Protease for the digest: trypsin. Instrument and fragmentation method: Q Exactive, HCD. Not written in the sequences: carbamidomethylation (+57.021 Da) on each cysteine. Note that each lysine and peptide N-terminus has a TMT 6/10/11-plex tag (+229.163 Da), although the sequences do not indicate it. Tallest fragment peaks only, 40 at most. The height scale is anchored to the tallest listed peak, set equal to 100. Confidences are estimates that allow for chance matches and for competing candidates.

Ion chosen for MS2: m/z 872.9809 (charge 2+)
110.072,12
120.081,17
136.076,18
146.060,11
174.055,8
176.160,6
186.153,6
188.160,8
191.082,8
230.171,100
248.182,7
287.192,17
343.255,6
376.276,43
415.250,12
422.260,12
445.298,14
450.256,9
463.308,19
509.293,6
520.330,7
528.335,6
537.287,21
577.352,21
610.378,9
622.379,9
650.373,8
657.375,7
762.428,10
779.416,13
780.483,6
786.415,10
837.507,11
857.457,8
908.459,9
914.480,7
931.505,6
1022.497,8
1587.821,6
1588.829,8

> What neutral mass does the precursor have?
Neutral mass: 1743.947 Da; formula: (m/z − 1.00728) × 2.

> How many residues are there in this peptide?
12 residues long.

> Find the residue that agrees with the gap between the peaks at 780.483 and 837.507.
The residue matching the gap of 57.024 is glycine (G), residue mass 57.021.

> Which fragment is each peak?
376.276 [y1], 463.308 [y2], 610.378 [y3], 780.483 [y5], 837.507 [y6], 287.192 [b1], 450.256 [b2], 537.287 [b3], 650.373 [b4], 779.416 [b5], 908.459 [b6], 1022.497 [b8], 445.298 [y2-H2O], 422.260 [a2], 509.293 [a3], 622.379 [a4], 120.081 [F immonium], 136.076 [Y immonium], 230.171 [whole tag]

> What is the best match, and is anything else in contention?
GYSIEEGGLFSK
Assignment confidence: 99%

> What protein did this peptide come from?
AFG1-like ATPase (Afg1l, Q3V384), residues 110 to 121; number of other genes with the same peptide: 1.

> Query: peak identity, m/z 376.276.
Peak m/z 376.276 -> y1: the last residue (K), charge 1+.

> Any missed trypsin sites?
None.

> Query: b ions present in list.
b1, b2, b3, b4, b5, b6 and b8.